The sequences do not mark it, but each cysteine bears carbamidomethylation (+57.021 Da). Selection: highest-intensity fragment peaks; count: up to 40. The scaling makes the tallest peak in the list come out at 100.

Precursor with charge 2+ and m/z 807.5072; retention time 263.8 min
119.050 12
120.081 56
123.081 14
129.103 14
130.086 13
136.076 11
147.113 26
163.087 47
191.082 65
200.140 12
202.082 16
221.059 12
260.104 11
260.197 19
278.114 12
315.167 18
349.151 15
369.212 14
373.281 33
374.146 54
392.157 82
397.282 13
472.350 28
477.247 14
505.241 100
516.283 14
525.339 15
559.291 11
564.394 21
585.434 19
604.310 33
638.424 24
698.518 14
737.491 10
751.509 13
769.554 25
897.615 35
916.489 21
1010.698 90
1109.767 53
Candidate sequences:
- (+43.01)-FSNLVLQALLVLLK (99%)
Precursor mass error: +5.1 ppm
Organism: Homo sapiens
Neutral mass: 1613.000 Da
Explained peaks: 505.24 -> b4; 1010.70 -> y9; 392.16 -> b3; 191.08 -> b1; 120.08 -> imm. F; 374.15 -> b3-18; 1109.77 -> y10; 163.09 -> a1; 897.62 -> y8; 604.31 -> b5; 373.28 -> y3; 472.35 -> y4; 147.11 -> y1; 769.55 -> y7; 916.49 -> b8; 260.20 -> y2; 585.43 -> y5; 315.17 -> internal SNL; 202.08 -> internal SN; 698.52 -> y6; 129.10 -> y1-18; 477.25 -> a4; 130.09 -> y1-17; 397.28 -> internal ALLV; 278.11 -> b2; 260.10 -> b2-18

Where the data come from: Derived from Homo sapiens. Conditions of this sample: material: cell line; strain: SNU119. The protease here was trypsin. For these spectra the fragmentation method was HCD.